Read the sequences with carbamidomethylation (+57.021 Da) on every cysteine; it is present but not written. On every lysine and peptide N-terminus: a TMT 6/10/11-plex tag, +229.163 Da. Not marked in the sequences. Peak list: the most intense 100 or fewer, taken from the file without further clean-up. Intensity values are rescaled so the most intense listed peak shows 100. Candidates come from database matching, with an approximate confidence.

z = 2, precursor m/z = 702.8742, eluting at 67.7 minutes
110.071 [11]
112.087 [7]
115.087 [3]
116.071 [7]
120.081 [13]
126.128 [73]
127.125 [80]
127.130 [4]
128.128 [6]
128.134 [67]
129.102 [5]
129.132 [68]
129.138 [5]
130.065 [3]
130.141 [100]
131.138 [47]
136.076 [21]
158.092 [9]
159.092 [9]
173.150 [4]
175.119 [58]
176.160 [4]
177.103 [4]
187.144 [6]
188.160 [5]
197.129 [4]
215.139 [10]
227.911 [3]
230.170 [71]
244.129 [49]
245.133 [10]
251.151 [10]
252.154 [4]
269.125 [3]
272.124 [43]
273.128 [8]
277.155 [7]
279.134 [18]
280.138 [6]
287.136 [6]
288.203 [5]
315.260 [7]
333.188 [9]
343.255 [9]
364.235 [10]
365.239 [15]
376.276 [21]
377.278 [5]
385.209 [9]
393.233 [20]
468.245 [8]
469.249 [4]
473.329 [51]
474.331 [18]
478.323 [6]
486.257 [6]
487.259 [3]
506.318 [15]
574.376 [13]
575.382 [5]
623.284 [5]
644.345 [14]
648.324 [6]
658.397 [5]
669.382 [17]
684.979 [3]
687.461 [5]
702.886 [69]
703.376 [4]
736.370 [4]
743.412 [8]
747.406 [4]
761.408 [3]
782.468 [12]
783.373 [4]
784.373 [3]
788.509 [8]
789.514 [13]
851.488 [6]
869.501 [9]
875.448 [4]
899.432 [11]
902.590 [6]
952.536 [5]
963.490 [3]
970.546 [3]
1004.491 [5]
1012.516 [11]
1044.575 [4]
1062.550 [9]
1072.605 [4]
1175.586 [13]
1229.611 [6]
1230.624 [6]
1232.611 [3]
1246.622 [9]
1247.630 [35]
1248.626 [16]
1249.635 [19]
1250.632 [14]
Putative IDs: {"YLYLSTMER": "99%"}
Mods: only the fixed ones
Molecular formula: C61[13C]4H102N13[15N]O18S
Mass error: +1.2 ppm
Share of listed intensity explained: 51%
Bonds covered: 7 of 8
Species: Homo sapiens
Fragment annotation: 175.119 y1, 623.284 y5, 736.370 y6, 899.432 y7, 1012.516 y8, 393.233 b1, 506.318 b2, 669.382 b3, 782.468 b4, 869.501 b5, 970.546 b6, 1230.624 b8, 158.092 y1-NH3, 287.136 y2-NH3, 851.488 b5-H2O, 952.536 b6-H2O, 365.239 a1, 478.323 a2, 112.087 immonium R-NH3, 136.076 immonium Y, 230.170 intact tag, 126.128 reporter ion, 127.125 reporter ion, 127.130 reporter ion, 128.128 reporter ion, 128.134 reporter ion, 129.132 reporter ion, 129.138 reporter ion, 130.141 reporter ion, 131.138 reporter ion

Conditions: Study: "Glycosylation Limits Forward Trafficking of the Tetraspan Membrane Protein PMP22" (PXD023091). Sample species: Homo sapiens. Experimental condition: strain: HEK293; material: cell lysate; treatment: anti-myc co-immunoprecipitation (PMP22 bait); extract: anti-myc immunoprecipitate; method: TMT 6-plex, MudPIT LC-MS/MS. Proteins were subjected to digestion with trypsin. Fragmentation was done with HCD.